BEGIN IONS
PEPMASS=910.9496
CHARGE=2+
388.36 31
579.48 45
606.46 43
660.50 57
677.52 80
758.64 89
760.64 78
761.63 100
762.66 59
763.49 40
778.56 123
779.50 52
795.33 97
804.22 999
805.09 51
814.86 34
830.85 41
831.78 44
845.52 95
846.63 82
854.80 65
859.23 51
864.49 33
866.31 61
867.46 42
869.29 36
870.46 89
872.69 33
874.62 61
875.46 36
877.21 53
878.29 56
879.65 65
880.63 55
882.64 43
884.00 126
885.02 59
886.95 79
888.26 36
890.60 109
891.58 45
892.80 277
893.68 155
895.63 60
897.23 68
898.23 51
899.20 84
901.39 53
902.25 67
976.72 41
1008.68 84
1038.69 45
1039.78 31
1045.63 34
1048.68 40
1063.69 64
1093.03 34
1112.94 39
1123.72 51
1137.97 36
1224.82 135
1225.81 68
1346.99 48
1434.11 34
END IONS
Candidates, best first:
#1 LTPEGVTDYSPSVSPSGK	firm, 99%
Molecular formula: C79H125N19O30 | Monoisotopic mass: 1819.8840 Da | Mass error: +0.4 ppm | Cleavages seen: 8 of 17 | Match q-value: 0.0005 | Neutral mass: 1819.885 Da | Order not fixed by the main ion series: L1-T2, P3-V6, P11-V13, P15-K18
Fragment matches: y4 at 388.36, y8 at 758.64, y9 at 845.52, y10 at 1008.68, y11 at 1123.72, y12 at 1224.82, y16++ at 804.22, b9 at 976.72, b10 at 1063.69, b13 at 1346.99, b6-H2O at 579.48, b10-H2O at 1045.63, y16-H2O++ or b8-H2O at 795.33, y12 iso1 at 1225.81

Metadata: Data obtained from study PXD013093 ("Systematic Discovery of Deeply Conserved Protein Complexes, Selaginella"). Sample organism: Selaginella moellendorffii. Recorded for this sample: run type: fraction series; material: green tissue; extract: native protein extract, size exclusion chromatography; fraction: SEC fraction 23. The sample was digested using trypsin. The measurements were made on Orbitrap Fusion Lumos. MS2 resolution: low (0.5 m/z tolerance).